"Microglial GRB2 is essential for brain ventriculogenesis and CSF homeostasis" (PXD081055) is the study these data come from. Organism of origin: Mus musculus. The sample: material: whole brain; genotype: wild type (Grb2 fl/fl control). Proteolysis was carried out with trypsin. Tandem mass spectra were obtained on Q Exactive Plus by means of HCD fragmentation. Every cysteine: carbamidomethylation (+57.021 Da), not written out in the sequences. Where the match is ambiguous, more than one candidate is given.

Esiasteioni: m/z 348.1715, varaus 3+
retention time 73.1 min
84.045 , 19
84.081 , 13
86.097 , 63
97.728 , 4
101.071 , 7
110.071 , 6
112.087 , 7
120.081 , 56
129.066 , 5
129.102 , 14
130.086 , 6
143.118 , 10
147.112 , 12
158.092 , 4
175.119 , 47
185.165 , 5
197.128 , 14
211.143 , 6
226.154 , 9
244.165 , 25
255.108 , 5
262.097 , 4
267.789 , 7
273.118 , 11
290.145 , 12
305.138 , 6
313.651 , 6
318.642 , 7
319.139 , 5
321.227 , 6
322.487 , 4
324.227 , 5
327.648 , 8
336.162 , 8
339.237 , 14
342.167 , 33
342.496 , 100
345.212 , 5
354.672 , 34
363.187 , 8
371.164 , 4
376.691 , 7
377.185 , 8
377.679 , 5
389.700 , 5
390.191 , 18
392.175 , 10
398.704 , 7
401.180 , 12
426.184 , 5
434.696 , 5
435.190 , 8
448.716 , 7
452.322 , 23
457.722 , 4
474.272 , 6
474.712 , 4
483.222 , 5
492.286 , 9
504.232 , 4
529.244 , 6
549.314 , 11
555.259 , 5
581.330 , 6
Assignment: QIFLGGVDR + a calcium ion in place of two protons (+37.947 Da) (site open), probability 55%
Neutral mass: 1041.493 Da
Peak annotations: 84.045 immonium Q-17, 86.097 immonium L/I, 101.071 a1, 112.087 immonium R-17, 120.081 immonium F, 158.092 y1-17, 175.119 y1, 262.097 y5-18(2+), 267.789 y7(3+), 318.642 y6-18(2+), 319.139 y6-17(2+), 327.648 y6(2+), 342.167 p-18(3+), 342.496 p-17(3+), 392.175 y7-18(2+), 401.180 y7(2+), 448.716 y8-18(2+), 457.722 y8(2+)